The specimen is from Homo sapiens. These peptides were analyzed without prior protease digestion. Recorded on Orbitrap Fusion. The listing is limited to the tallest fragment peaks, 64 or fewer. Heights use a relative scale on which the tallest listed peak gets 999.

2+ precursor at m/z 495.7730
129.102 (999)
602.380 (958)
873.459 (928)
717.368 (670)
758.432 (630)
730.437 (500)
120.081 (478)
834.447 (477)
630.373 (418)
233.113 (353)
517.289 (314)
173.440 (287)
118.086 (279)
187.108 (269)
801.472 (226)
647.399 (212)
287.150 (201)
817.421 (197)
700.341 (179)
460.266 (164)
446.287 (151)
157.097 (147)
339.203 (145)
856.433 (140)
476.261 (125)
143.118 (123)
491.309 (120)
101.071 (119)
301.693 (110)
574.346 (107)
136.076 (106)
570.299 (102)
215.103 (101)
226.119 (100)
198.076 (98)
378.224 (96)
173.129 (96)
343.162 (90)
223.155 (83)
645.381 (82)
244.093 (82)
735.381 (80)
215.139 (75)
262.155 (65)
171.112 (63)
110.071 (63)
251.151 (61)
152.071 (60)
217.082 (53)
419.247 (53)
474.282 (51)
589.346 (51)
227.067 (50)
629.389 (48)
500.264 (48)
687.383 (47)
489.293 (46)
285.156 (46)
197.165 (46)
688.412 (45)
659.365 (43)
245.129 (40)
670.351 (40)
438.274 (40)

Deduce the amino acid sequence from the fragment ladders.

Given a precursor m/z of 495.7730 and a charge of 2+, the neutral mass equals 989.531 Da.

y ladder, starting at 19.018 for water plus a proton, read from the C-terminus:
y1 118.086: +99.068 = V
y2 233.113: +115.027 = D
y ion 687.383: +454.270 = a gap, left open
y ion 834.447: +147.064 = F
Delta mass, final y ion to intact peptide (MH+): 156.09 = possibly R, or G + V

Reading from the N-terminal end, the b series starts at a proton (1.007):
b ion 157.097: +156.090 = possibly R, or G + V
b ion 460.266: +303.169 = possibly F + R
b ion 517.289: +57.023 = G
b ion 630.373: +113.084 = L/I
b ion 758.432: +128.059 = Q
b ion 873.459: +115.027 = D
Difference between MH+ less water and the last b ion: 99.07 = V

From b 460.266, y 687.383 and the neutral mass: 156.10 = R

These singly charged ions give only part of the sequence: {156.090}FRGLQDV. Each L may be isoleucine.

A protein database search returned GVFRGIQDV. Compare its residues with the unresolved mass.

156.090 Da is GV, whose residues add up to 156.090.
The whole peptide comes to 989.529 Da, against 989.531 measured.

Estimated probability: 99%
Identified fragments:
- 101.071: Q immonium
- 118.086: y1
- 120.081: F immonium
- 129.102: a2
- 143.118: int(GI-CO)
- 157.097: b2
- 171.112: int(GI)
- 215.103: y2-H2O
- 233.113: y2
- 244.093: int(QD)
- 343.162: y3-H2O
- 460.266: b4
- 474.282: int(FRGI)
- 489.293: a5
- 500.264: b5-NH3
- 517.289: b5
- 602.380: a6
- 630.373: b6
- 670.351: y6-NH3
- 687.383: y6
- 730.437: a7
- 758.432: b7
- 817.421: y7-NH3
- 834.447: y7
- 856.433: b8-NH3
- 873.459: b8